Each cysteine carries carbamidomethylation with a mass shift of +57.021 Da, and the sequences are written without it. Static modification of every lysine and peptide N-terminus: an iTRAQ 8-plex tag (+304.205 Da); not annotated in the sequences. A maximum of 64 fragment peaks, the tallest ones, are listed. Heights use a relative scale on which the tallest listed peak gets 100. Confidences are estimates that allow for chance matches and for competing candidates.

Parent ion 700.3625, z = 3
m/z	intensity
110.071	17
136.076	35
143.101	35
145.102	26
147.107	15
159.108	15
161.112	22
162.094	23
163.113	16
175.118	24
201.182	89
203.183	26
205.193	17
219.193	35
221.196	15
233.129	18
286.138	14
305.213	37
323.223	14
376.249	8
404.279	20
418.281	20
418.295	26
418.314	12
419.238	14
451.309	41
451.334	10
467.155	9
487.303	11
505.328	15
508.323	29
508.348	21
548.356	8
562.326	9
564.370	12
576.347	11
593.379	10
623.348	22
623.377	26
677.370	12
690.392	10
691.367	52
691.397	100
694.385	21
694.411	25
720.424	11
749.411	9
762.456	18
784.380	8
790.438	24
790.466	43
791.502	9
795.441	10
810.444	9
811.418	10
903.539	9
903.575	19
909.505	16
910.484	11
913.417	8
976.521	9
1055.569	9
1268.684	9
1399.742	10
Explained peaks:
- y2 +GK, 508.348
- y3 +D, 623.377
- y4 +A, 694.411
- y5 +T, 795.441
- y7 +GG, 909.505
- b1 +L, 418.295
- b2 +S, 505.328
- b4 +AD, 691.397
- b5 +V, 790.466
- b6 +L, 903.539
- y4-NH3, 677.370
- parent-H2O 3+, 694.385
- intact tag, 305.213
Interpretation: LSADVLGDDGGTADGK
Posterior probability: 0.99
Mods: only the fixed ones | Calculated monoisotopic mass: 2098.1004 Da | Precursor mass error: -16.5 ppm | Bonds covered: 10 of 15 | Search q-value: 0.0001 | Order taken from the database: A3-D4, G7-D9, G15-K16

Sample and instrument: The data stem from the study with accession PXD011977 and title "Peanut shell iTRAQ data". The sample under study is from Arachis hypogaea. Conditions of this sample: run type: fraction series; material: shell; extract: high-pH reversed-phase peptide fraction; itraq channels: mixed treatment conditions. The protein sample was treated with trypsin for digestion. The measurements were made on TripleTOF 5600.